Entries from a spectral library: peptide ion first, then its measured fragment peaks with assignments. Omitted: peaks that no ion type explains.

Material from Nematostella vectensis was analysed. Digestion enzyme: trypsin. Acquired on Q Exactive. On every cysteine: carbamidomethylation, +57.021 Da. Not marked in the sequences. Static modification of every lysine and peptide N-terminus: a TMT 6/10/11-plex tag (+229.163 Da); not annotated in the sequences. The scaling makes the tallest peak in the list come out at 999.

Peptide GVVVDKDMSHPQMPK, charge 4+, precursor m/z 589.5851
MZ 104.053 INT 34 "imm M"
MZ 110.071 INT 606 "imm H"
MZ 198.123 INT 116 "internal PQ-28"
MZ 226.118 INT 612 "internal PQ"
MZ 230.169 INT 222 "intact tag"
MZ 232.110 INT 18 "internal QM-28"
MZ 235.118 INT 19 "internal HP"
MZ 260.105 INT 17 "internal QM"
MZ 287.190 INT 29 "b1"
MZ 357.157 INT 102 "internal PQM"
MZ 358.263 INT 30 "a2"
MZ 376.274 INT 208 "y1"
MZ 473.326 INT 999 "y2"
MZ 485.326 INT 68 "b3"
MZ 584.392 INT 25 "b4"
MZ 604.366 INT 259 "y3"
MZ 691.362 INT 15 "internal KDMS"
MZ 699.420 INT 83 "b5"
MZ 714.414 INT 43 "y4-18"
MZ 715.398 INT 63 "y4-17"
MZ 812.450 INT 58 "b11^2"
MZ 829.477 INT 226 "y5"
MZ 1056.677 INT 32 "b6"
MZ 1171.703 INT 324 "b7"
MZ 1274.747 INT 25 "a8"
MZ 1302.743 INT 145 "b8"
MZ 1361.780 INT 142 "a9"
MZ 1371.765 INT 124 "b9-18"
MZ 1389.774 INT 349 "b9"
MZ 1498.838 INT 301 "a10"
MZ 1508.822 INT 68 "b10-18"
MZ 1526.833 INT 257 "b10"
MZ 1723.947 INT 68 "a12"
MZ 1751.943 INT 77 "b12"
How sure: firm

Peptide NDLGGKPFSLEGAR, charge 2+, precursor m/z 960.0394
MZ 112.087 INT 48 "imm R-17"
MZ 175.118 INT 387 "y1"
MZ 230.169 INT 784 "intact tag"
MZ 303.176 INT 462 "y3"
MZ 344.212 INT 144 "b1"
MZ 432.219 INT 52 "y4"
MZ 459.238 INT 640 "b2"
MZ 545.302 INT 43 "y5"
MZ 572.321 INT 121 "b3"
MZ 629.342 INT 63 "b4"
MZ 632.334 INT 70 "y6"
MZ 645.870 INT 44 "y10^2"
MZ 674.380 INT 114 "y11^2"
MZ 686.363 INT 42 "b5"
MZ 687.891 INT 79 "b9^2"
MZ 744.431 INT 74 "b10^2"
MZ 788.435 INT 75 "y13^2"
MZ 808.953 INT 134 "b11^2"
MZ 837.464 INT 95 "b12^2"
MZ 876.454 INT 359 "y8"
MZ 951.031 INT 292 "parent-18^2"
MZ 1015.626 INT 109 "a6"
MZ 1043.620 INT 232 "b6"
MZ 1287.738 INT 38 "b8"
MZ 1290.734 INT 77 "y10"
MZ 1347.752 INT 207 "y11"
MZ 1460.837 INT 999 "y12"
MZ 1575.865 INT 83 "y13"
MZ 1616.901 INT 101 "b11"
How sure: firm

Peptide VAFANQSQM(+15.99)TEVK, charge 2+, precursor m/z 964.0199
MZ 230.169 INT 999 "intact tag"
MZ 301.242 INT 354 "a1"
MZ 329.237 INT 518 "b1"
MZ 372.280 INT 73 "a2"
MZ 376.274 INT 475 "y1"
MZ 475.342 INT 241 "y2"
MZ 519.347 INT 103 "a3"
MZ 547.342 INT 317 "b3"
MZ 604.384 INT 159 "y3"
MZ 618.379 INT 186 "b4"
MZ 704.426 INT 41 "a5"
MZ 705.430 INT 137 "y4"
MZ 732.421 INT 133 "b5"
MZ 788.468 INT 128 "y5-64"
MZ 860.482 INT 112 "b6"
MZ 916.531 INT 41 "y6-64"
MZ 919.516 INT 47 "a7"
MZ 932.019 INT 238 "parent-64^2"
MZ 947.505 INT 59 "b7"
MZ 1003.557 INT 107 "y7-64"
MZ 1047.574 INT 56 "a8"
MZ 1075.573 INT 63 "b8"
MZ 1245.655 INT 57 "y9-64"
MZ 1316.692 INT 78 "y10-64"
MZ 1388.699 INT 42 "b11-64"
MZ 1534.791 INT 55 "y12-64"
How sure: firm